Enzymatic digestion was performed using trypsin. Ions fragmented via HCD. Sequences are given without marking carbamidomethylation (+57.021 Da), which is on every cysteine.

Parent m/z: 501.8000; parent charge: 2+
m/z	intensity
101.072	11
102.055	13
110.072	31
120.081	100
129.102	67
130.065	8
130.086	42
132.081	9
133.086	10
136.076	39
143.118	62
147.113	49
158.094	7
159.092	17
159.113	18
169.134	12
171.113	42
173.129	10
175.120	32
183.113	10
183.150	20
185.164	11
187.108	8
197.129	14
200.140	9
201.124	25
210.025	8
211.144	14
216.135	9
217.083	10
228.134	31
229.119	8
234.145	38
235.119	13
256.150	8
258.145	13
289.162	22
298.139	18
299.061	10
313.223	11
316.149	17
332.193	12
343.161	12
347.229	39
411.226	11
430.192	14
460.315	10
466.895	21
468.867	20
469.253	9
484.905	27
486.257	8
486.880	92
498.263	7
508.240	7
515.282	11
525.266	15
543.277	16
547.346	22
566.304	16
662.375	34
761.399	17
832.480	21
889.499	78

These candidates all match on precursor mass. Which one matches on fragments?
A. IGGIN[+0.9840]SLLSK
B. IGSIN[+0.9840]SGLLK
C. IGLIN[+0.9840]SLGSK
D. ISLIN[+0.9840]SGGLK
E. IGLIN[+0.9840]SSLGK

Answer: A (IGGIN[+0.9840]SLLSK). Looking at matched b and y ions, we get 11 for A, 6 for B, 5 for C, 3 for D and 4 for E.

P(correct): 90%
Assignments: 129.102 is y_1-H2O; 130.086 is y_1-NH3; 143.118 is a_2; 147.113 is y_1; 171.113 is b_2; 200.140 is a_3; 216.135 is y_2-H2O; 228.134 is b_3; 234.145 is y_2; 298.139 is int(IN[+0.9840]S-H2O); 316.149 is int(IN[+0.9840]S); 343.161 is int(GGIN[+0.9840]); 347.229 is y_3; 460.315 is y_4; 515.282 is a_6; 525.266 is b_6-H2O; 543.277 is b_6; 547.346 is y_5; 662.375 is y_6; 832.480 is y_8; 889.499 is y_9